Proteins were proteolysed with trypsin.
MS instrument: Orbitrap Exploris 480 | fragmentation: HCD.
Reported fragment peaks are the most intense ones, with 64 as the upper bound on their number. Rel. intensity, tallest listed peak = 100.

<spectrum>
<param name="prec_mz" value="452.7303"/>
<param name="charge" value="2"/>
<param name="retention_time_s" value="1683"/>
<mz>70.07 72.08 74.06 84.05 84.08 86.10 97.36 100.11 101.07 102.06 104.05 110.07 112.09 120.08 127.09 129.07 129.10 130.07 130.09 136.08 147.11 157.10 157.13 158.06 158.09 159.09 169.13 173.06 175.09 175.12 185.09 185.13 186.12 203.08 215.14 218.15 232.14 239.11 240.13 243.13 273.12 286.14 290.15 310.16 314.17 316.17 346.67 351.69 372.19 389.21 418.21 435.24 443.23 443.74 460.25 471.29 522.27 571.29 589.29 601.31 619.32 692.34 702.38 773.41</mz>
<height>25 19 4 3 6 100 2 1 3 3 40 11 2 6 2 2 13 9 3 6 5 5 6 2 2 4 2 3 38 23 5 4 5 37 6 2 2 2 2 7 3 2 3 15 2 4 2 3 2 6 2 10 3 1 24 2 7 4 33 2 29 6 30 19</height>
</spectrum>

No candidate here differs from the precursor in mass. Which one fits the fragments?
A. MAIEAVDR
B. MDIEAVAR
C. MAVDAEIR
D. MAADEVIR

The answer is A, MAIEAVDR. Matched ions (b and y): 10 for A, 2 for B, 5 for C and 6 for D.

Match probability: 0.99
Peak labels: immonium V (72.08) | immonium E-H2O (84.05) | immonium L/I (86.10) | immonium E (102.06) | immonium M (104.05) | immonium R-NH3 (112.09) | int AI-CO (157.13) | y(1)-NH3 (158.09) | a(2) (175.09) | y(1) (175.12) | int AI (185.13) | b(2) (203.08) | int IE-CO (215.14) | int IE (243.13) | y(2)-NH3 (273.12) | y(2) (290.15) | int AIE (314.17) | b(3) (316.17) | y(6)++ (351.69) | y(3)-NH3 (372.19) | y(3) (389.21) | y(4) (460.25) | y(5)-H2O (571.29) | y(5) (589.29) | y(6) (702.38) | y(7) (773.41)
Likely also present: GDLPSPYR/2 at m/z 452.73, with b(2) (173.06) | b(3) (286.14) | y(3) (435.24) | y(4) (522.27) | y(5) (619.32)